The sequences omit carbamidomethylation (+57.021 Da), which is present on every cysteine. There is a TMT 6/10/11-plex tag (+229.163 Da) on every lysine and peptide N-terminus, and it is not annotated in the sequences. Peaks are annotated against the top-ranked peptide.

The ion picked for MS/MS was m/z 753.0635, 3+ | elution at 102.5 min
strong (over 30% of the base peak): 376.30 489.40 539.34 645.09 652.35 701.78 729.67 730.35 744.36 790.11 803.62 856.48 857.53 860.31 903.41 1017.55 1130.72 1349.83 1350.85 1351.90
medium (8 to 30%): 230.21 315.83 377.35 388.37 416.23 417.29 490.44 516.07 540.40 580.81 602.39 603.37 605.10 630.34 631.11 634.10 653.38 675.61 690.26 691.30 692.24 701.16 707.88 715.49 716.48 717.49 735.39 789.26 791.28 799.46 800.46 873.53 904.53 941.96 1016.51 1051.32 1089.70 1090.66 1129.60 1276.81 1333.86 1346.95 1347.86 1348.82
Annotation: b13^2 = 860.31 | b12^2 = 803.62 | y2 = 539.34 | b9^2 = 645.09 | y1 = 376.30 | y3 = 652.35 | y5 = 856.48 | b10^2 = 701.78 | b11^2 = 729.67 | a3 = 602.39 | y2 iso1 = 540.40 | y1 iso1 = 377.35 | b3^2 = 315.83 | y4 = 799.46 | b3 = 630.34 | b7^2 = 516.07 | y3 iso1 = 653.38 | y4 iso1 = 800.46
What it could be:
#1 REDSPSEEELGFLYK	99%
PTMs: only the fixed ones
Molecular formula: C95[13C]8H159N21[15N]2O33
Mass error: +0.3 ppm
Intensity explained: 41%
Cleavages seen: 8 of 14
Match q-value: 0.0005
Protein's organism: Paratrimastix pyriformis
Neutral mass: 2256.169 Da
Residues whose order the peaks leave open: R1-D3, S4-E7

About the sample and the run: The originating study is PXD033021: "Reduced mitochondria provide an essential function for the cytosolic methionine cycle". Material from Paratrimastix pyriformis was analysed. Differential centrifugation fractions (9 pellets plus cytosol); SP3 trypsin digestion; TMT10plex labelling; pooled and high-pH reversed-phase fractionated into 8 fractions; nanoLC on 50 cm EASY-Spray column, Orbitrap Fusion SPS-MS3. Recorded for this sample: material: cells; tmt channels: differential centrifugation subcellular fractions (LOPIT). The enzyme used for digestion was trypsin. Measured on Orbitrap Fusion (CID). Low-resolution MS/MS; allow 0.5 m/z on fragment masses.